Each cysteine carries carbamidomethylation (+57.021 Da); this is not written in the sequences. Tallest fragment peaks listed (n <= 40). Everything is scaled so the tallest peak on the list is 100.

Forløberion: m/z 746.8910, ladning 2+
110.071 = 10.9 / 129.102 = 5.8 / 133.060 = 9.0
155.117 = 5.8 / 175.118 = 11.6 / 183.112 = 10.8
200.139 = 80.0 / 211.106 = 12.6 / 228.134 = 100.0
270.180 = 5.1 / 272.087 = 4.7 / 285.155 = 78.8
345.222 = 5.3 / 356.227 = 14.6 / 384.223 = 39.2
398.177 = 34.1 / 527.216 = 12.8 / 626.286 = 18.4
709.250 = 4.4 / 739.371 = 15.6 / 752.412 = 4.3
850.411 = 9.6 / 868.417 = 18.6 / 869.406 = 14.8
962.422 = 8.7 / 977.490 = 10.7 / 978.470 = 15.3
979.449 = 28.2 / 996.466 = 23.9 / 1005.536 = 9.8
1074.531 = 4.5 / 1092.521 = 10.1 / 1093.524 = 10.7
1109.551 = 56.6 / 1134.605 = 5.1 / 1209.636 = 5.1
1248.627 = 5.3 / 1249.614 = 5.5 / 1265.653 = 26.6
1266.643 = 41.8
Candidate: NLGVIQELVEHGAN - very strong, 99%
Chemical formula: C64H105N19O22; Error: -0.5 ppm; Intensity explained: 80%; Bond coverage: 10 of 13; Organism: Homo sapiens; Measured neutral mass: 1491.767 Da
Peak labels: {"228.134": "b2", "200.139": "a2", "285.155": "b3", "1109.551": "y10", "384.223": "b4", "398.177": "y4", "979.449": "y9-NH3", "1265.653": "y12", "996.466": "y9", "868.417": "y8", "626.286": "y6", "739.371": "y7", "978.470": "y9-H2O", "356.227": "a4", "527.216": "y5", "211.106": "b2-NH3", "110.071": "imm(H)", "1093.524": "y10-NH3+i", "1092.521": "y10-NH3", "850.411": "y8-H2O", "133.060": "y1", "1248.627": "y12-NH3", "270.180": "int(LGV)"}

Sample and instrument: The sample was sourced from Homo sapiens. The fragmentation method was HCD.